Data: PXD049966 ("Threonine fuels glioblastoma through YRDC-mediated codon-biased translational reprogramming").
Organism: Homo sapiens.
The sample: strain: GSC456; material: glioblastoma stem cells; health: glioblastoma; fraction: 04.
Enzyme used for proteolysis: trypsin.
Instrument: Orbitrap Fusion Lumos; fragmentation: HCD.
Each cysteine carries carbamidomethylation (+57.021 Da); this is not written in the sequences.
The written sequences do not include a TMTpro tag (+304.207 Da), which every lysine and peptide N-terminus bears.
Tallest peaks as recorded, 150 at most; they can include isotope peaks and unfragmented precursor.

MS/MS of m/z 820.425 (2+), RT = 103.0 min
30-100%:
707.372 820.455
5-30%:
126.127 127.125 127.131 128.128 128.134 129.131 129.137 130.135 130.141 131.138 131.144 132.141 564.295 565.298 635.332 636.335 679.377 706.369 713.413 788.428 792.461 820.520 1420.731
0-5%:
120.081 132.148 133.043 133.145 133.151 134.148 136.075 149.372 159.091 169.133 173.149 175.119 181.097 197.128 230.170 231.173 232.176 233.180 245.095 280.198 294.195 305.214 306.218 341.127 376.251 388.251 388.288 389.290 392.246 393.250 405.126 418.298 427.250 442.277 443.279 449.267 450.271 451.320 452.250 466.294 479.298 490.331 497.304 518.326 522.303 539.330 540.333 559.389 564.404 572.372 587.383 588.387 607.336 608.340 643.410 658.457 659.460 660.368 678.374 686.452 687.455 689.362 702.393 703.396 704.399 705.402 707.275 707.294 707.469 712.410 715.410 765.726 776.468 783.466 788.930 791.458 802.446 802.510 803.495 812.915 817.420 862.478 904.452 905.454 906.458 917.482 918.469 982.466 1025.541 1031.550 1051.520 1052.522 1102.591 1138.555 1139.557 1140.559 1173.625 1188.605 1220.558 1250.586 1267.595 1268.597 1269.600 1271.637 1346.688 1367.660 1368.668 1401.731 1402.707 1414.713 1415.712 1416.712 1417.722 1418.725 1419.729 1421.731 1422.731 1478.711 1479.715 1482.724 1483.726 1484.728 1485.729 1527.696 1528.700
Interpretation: M[Oxidation]YYFGIAALDR (confidence 60%); else something unlisted (confidence 40%)
Measured neutral mass: 1638.835 Da
Ion assignments: 175.119 (y1), 715.410 (y7), 862.478 (y8), 1025.541 (y9), 1188.605 (y10), 452.250 (b1), 982.466 (b5), 918.469 (b5-CH4SO), 1031.550 (b6-CH4SO), 1102.591 (b7-CH4SO), 1173.625 (b8-CH4SO), 1401.731 (b10-CH4SO), 788.428 (precursor-CH4SO^2), 120.081 (imm. F), 136.075 (imm. Y), 305.214 (whole tag), 126.127 (reporter), 127.125 (reporter), 127.131 (reporter), 128.128 (reporter), 128.134 (reporter), 129.131 (reporter), 129.137 (reporter), 130.135 (reporter), 130.141 (reporter), 131.138 (reporter), 131.144 (reporter), 132.141 (reporter), 132.148 (reporter), 133.145 (reporter), 133.151 (reporter), 134.148 (reporter), 306.218 (whole tag isotope), 788.930 (precursor-CH4SO^2 isotope)